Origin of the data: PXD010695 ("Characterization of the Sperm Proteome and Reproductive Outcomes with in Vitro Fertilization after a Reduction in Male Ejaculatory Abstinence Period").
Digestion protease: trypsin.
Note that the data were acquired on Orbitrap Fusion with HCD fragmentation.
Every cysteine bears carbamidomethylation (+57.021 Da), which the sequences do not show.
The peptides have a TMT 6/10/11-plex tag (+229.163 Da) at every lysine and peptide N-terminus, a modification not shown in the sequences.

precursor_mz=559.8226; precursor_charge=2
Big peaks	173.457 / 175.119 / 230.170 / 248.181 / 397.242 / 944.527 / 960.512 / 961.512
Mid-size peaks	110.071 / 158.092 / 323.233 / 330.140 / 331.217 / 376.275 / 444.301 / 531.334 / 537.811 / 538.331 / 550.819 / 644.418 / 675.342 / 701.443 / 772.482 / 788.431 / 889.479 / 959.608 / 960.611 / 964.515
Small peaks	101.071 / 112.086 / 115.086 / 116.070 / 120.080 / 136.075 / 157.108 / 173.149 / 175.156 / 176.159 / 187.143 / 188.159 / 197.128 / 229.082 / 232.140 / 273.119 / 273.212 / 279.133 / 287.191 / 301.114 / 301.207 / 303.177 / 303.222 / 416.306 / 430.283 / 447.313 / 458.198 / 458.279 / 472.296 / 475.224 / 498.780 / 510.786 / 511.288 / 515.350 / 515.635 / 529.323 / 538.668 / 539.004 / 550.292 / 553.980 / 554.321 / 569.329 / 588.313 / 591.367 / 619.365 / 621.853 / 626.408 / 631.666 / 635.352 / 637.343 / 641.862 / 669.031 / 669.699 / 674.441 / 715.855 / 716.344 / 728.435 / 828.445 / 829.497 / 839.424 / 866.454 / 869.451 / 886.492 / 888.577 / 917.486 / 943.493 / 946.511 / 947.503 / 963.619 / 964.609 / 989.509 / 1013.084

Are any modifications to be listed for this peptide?
None.

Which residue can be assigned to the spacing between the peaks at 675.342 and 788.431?
Gap 113.089: leucine or isoleucine (L/I), residue mass 113.084.

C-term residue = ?
Residue: arginine (R).

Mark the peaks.
175.119 [y1+ +R], 475.224 [y5+], 588.313 [y6+ +L], 675.342 [y7+ +S], 788.431 [y8+ +I], 331.217 [b1+ +T], 444.301 [b2+ +I], 531.334 [b3+ +S], 644.418 [b4+ +L], 701.443 [b5+ +G], 772.482 [b6+ +A], 829.497 [b7+ +G], 944.527 [b8+ +D], 157.108 [y1-H2O+], 158.092 [y1-NH3+], 273.119 [y2-NH3+], 330.140 [y3-NH3+], 458.198 [y5-NH3+], 626.408 [b4-H2O+], 303.222 [a1+], 416.306 [a2+], 550.819 [parent-H2O++], 301.114 [int(GAGD)], 112.086 [immonium R-NH3], 230.170 [cleaved tag]

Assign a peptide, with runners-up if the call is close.
TISLGAGDR
Chance of being right: 99%

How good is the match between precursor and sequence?
Error +1.1 ppm vs. calculated m/z 559.8220.

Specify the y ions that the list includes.
y1, y5, y6, y7 and y8.